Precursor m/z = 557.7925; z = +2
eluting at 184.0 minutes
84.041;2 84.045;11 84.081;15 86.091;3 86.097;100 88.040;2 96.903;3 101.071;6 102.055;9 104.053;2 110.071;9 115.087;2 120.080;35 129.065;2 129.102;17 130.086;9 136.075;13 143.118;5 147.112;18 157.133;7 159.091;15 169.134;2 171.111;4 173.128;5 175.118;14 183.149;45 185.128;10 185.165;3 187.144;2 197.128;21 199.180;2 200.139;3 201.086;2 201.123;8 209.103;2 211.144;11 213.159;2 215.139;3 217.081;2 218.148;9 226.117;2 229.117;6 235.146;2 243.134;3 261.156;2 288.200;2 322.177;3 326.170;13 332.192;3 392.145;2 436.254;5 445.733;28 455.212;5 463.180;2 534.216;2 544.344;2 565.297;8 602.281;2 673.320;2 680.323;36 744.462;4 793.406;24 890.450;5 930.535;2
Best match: [Gln->pyro-Glu]-QIPLDEFAAK
Posterior probability: 0.99
Modifications: cyclisation to pyroglutamate on the N-terminus
Formula: C52H79N11O16
Error: -0.2 ppm
Explained intensity: 77%
Bonds covered: 7 of 9
Order not fixed by the main ion series: Q1-I2, F7-A8
Assignments: 84.05 (a1); 84.08 (imm. K-NH3); 86.10 (imm. L/I); 88.04 (imm. D); 101.07 (imm. Q); 102.06 (imm. E); 120.08 (imm. F); 129.10 (y1-H2O); 130.09 (y1-NH3); 147.11 (y1); 183.15 (int IP-CO); 197.13 (a2); 200.14 (y2-H2O); 201.12 (y2-NH3); 211.14 (int IP); 218.15 (y2); 229.12 (int LD); 322.18 (b3); 326.17 (int PLD); 392.15 (int DEF); 436.25 (y4); 445.73 (y8^2); 455.21 (int PLDE); 463.18 (int DEFA); 565.30 (y5); 602.28 (int PLDEF); 673.32 (int PLDEFA); 680.32 (y6); 793.41 (y7); 890.45 (y8)

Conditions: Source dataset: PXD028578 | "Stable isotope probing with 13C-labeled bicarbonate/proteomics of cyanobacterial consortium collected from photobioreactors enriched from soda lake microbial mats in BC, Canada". Protease used: trypsin. Run on Q Exactive, fragmented with HCD.